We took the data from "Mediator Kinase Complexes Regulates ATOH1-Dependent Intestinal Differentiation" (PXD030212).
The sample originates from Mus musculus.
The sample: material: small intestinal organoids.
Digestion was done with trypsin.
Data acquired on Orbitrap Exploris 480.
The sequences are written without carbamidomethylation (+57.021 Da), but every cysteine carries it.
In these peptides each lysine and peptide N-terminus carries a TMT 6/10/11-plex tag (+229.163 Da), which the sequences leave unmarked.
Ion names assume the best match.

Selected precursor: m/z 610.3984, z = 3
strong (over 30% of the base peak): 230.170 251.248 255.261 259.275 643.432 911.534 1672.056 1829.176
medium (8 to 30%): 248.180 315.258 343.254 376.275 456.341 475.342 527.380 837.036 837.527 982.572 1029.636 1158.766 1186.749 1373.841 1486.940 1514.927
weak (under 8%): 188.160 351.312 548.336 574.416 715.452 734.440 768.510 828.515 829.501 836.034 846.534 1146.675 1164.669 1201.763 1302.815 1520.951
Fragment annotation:
- 376.275: y1
- 475.342: y2
- 643.432: y4
- 1201.763: y7
- 1302.815: y8
- 1373.841: y9
- 1486.940: y10
- 343.254: b1
- 456.341: b2
- 527.380: b3
- 715.452: b5
- 829.501: b6
- 1186.749: b7
- 315.258: a1
- 1158.766: a7
- 1829.176: precursor
- 230.170: tag ion
Top candidate: LIATSNKPAVK
Match confidence: very strong
Mods: only the fixed ones; Intensity explained: 43%; Backbone bonds with an ion: 9 of 10; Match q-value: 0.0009; Precursor neutral mass: 1828.173 Da